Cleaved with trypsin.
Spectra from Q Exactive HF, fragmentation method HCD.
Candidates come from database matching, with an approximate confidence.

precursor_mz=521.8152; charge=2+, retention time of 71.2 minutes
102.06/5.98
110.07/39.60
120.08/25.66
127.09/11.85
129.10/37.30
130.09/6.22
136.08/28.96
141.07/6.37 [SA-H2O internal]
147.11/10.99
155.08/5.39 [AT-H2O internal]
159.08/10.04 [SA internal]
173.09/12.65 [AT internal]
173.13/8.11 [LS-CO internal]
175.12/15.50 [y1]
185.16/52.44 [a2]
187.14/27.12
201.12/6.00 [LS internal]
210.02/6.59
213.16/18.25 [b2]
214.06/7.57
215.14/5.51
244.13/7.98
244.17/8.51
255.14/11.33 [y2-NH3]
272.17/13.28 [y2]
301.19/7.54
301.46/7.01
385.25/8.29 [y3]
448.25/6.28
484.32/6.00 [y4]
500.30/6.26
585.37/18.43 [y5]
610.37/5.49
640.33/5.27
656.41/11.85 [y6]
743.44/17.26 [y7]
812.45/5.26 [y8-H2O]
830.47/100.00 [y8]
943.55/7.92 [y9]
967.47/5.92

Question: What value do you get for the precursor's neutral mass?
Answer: First m/z − 1.00728, then × 2: 1041.616 Da.

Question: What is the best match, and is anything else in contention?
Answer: VLSSATVLPR
Match confidence: firm

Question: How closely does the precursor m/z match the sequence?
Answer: Calc. m/z 521.8164, error -2.3 ppm.

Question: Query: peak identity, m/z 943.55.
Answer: m/z 943.55 is y9: the last 9 residues (LSSATVLPR), charge 1+.

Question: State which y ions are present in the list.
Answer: y1, y2, y3, y4, y5, y6, y7, y8 and y9.